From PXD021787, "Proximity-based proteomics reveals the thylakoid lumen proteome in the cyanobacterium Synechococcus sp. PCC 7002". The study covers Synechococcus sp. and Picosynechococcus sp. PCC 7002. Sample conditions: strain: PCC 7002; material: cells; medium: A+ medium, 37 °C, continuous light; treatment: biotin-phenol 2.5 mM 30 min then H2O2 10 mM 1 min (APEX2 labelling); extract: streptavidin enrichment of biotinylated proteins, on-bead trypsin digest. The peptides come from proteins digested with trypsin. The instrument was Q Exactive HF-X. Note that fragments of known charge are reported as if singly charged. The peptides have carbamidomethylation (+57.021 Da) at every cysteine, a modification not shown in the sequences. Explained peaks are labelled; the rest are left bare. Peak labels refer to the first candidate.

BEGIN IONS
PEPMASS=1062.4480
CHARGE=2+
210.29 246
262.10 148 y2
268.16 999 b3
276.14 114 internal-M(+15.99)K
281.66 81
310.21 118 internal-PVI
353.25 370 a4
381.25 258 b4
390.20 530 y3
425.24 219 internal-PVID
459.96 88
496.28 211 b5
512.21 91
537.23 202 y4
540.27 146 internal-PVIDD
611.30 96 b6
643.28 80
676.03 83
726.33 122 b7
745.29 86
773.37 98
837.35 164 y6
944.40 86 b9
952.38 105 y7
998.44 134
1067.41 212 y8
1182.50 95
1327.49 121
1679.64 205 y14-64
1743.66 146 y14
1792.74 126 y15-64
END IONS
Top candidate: APVIDDDAM(+15.99)IDDNWM(+15.99)KDQ (confidence 0.99)
Chemical formula: C88H134N22O35S2
Intensity explained: 79%
Bond coverage: 12 of 17
Protein match: DNA-directed RNA polymerase subunit beta' (rpoC2, B1XHW1)
Position in protein: 1314-1331
Neutral mass: 2122.881 Da
Order taken from the database: A1-V3, A8-M9, N13-W14, D17-Q18